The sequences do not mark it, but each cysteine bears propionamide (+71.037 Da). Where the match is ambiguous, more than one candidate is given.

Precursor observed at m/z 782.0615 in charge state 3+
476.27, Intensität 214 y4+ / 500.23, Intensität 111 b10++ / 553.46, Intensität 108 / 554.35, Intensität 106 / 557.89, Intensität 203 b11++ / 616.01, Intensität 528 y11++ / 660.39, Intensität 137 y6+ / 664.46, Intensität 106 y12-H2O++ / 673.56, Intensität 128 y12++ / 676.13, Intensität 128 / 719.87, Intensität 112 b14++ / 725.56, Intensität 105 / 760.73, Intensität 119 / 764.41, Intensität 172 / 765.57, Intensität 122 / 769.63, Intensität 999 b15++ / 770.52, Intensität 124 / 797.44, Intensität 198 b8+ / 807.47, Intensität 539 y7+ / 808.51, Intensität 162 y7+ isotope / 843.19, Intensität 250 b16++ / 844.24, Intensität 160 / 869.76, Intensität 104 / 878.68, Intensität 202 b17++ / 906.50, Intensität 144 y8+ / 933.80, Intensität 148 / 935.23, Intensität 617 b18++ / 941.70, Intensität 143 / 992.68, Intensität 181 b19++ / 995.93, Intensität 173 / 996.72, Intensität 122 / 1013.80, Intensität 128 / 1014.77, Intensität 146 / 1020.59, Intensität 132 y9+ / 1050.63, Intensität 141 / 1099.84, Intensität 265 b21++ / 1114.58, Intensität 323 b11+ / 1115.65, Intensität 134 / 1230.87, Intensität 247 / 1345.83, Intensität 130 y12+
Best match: M(+15.99)GHALTVAMADPLNVFAIDDVK
Certainty: 0.80
Runners-up: MGHALTVAM(+15.99)ADPLNVFAIDDVK 0.15
These differ only in where the modification sits.
Neutral mass: 2343.163 Da

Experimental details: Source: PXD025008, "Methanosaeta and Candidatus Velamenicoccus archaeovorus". Experimental condition: run type: fraction series; organism: Methanosaeta and Candidatus Velamenicoccus archaeovorus (enrichment culture); material: cells; medium: methanogenic medium with limonene as carbon source; extract: 10 000 S pellet (10kS cells); fraction: gel slice 04. The digestion used trypsin. Spectra were acquired by CID fragmentation; the instrument was LTQ Orbitrap Velos. Expect fragment mass errors of up to 0.5 m/z.